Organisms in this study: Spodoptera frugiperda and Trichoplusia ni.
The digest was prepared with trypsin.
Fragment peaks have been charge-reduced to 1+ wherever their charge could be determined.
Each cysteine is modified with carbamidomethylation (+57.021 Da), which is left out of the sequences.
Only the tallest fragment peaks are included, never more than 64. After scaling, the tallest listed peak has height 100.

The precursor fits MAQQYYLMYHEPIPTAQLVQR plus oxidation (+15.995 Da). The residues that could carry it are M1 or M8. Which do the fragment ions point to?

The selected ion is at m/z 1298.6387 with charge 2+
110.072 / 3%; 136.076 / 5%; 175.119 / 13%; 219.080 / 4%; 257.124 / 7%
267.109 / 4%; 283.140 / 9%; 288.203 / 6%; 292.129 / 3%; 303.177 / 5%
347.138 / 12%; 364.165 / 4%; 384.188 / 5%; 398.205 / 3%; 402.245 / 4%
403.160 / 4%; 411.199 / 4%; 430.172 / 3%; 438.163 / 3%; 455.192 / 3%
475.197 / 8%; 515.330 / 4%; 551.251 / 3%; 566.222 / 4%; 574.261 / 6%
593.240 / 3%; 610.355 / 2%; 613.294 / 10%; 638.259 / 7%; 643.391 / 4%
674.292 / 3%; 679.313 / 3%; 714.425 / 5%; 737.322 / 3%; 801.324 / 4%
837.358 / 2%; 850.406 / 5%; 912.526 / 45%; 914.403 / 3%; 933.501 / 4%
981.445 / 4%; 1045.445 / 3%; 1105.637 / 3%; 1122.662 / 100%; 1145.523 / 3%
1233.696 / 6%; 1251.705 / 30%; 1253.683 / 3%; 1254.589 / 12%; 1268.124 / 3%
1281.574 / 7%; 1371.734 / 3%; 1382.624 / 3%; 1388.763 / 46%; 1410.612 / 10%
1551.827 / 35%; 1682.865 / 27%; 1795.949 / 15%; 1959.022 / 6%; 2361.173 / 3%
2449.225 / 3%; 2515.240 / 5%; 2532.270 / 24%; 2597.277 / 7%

The modification sits at M1, so the peptide is M[Oxidation]AQQYYLMYHEPIPTAQLVQR. Modification at M1 explains b3 at 347.138, y14 at 1682.865 and y15 at 1795.949; modification at M8 does not.

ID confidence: confident
Fragment annotation: y1 at 175.119 | y2 at 303.177 | y3 at 402.245 | y4 at 515.330 | y5 at 643.391 | y6 at 714.425 | y8 at 912.526 | y10 at 1122.662 | y11 at 1251.705 | y12 at 1388.763 | y13 at 1551.827 | y14 at 1682.865 | y15 at 1795.949 | y16 at 1959.022 | y20 at 2449.225 | b2 at 219.080 | b3 at 347.138 | b4 at 475.197 | b5 at 638.259 | b6 at 801.324 | b7 at 914.403 | b8 at 1045.445 | y10-NH3 at 1105.637 | y11-H2O at 1233.696 | y12-NH3 at 1371.734 | y19-NH3 at 2361.173 | b3-CH4SO at 283.140 | b4-CH4SO at 411.199 | b5-CH4SO at 574.261 | b6-CH4SO at 737.322 | b7-CH4SO at 850.406 | b8-CH4SO at 981.445 | b10-CH4SO at 1281.574 | b11-CH4SO at 1410.612 | int QQ at 257.124 | int HE at 267.109 | int QY at 292.129 | int PTAQ at 398.205 | int YHE at 430.172 | int QYY at 455.192 | int PTAQLV at 610.355 | imm. H at 110.072 | imm. Y at 136.076